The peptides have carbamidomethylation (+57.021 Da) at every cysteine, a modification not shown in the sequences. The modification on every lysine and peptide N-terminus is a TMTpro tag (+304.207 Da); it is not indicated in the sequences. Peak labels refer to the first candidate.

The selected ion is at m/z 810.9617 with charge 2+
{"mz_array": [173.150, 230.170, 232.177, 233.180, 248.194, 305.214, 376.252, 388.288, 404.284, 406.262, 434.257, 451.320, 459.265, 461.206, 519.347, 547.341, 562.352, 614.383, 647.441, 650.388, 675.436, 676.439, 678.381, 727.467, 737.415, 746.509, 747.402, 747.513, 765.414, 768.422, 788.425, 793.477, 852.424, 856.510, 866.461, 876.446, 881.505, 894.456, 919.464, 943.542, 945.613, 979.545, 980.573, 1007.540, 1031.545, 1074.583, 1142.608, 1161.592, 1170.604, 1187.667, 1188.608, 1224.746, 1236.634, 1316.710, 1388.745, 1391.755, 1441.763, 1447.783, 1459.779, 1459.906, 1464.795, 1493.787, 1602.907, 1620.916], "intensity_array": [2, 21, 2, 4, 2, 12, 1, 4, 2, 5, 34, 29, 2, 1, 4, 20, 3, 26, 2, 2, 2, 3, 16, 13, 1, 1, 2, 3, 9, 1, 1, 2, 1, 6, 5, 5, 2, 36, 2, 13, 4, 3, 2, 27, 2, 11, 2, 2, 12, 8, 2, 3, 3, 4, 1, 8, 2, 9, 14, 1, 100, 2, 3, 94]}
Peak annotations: 451.320: y1 | 614.383: y2 | 727.467: y3 | 856.510: y4 | 943.542: y5 | 1074.583: y6 | 1187.667: y7 | 434.257: b1 | 547.341: b2 | 678.381: b3 | 765.414: b4 | 894.456: b5 | 1007.540: b6 | 1170.604: b7 | 747.402: b4-H2O | 876.446: b5-H2O | 406.262: a1 | 519.347: a2 | 650.388: a3 | 737.415: a4 | 866.461: a5 | 979.545: a6 | 1142.608: a7 | 1620.916: precursor | 461.206: internal IMSE | 305.214: whole tag
Candidate peptides: {"EIMSEIYK": "confident"}
PTMs: only the fixed ones; Elemental formula: C61[13C]14H123N11[15N]4O21S; Calculated mass: 1619.9090 Da; Error: -0.1 ppm; Bonds covered: 7 of 7; Protein: Cathepsin B (CTSB, A0A9F2QV18); Protein's organism: Python bivittatus; Measured neutral mass: 1619.909 Da

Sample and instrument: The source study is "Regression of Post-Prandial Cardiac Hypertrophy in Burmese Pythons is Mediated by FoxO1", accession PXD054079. The origin of the sample is Python bivittatus. Protease used: trypsin. The peptides were measured on Q Exactive HF-X. Fragment m/z values are singly charged equivalents where a charge could be assigned, and as recorded otherwise.